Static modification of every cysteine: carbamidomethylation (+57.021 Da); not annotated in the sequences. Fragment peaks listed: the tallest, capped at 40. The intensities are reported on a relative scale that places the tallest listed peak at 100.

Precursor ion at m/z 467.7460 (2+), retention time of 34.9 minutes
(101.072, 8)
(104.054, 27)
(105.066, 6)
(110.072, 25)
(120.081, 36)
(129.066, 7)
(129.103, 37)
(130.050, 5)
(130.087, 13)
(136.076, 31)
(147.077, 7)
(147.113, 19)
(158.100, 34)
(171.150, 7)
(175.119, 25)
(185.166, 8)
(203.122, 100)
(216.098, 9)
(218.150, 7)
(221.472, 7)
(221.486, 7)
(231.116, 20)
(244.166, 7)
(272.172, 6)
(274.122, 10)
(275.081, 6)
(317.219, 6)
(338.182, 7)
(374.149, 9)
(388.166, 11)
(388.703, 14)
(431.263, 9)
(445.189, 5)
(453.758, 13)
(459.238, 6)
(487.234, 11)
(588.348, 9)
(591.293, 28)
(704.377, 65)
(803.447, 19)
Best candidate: MVICNVAK
Estimated confidence: 99%
Share of listed intensity explained: 59%; Bonds covered: 7 of 7; From protein: Nipped-B-like protein (NIPBL, Q6KC79); Location: 2042-2049; Organism: Homo sapiens; Residues the ladder does not order: none
Peaks accounted for: 203.122 a2; 704.377 y6; 129.103 y1-H2O; 591.293 y5; 104.054 imm(M); 231.116 b2; 147.113 y1; 803.447 y7; 130.087 y1-NH3; 487.234 int VICN; 388.166 int ICN; 274.122 int IC; 374.149 int CNV; 431.263 y4; 218.150 y2; 459.238 prec-NH3 2+; 317.219 y3; 275.081 int CN; 445.189 int CNVA

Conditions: The sample was sourced from Homo sapiens. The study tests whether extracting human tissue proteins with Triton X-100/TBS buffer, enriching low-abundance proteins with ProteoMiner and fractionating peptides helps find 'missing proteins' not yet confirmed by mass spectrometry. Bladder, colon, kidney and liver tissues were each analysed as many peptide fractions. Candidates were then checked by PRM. Sample conditions: material: bladder tissue; method: LC-MS/MS, Q Exactive HF. Fragmented using HCD.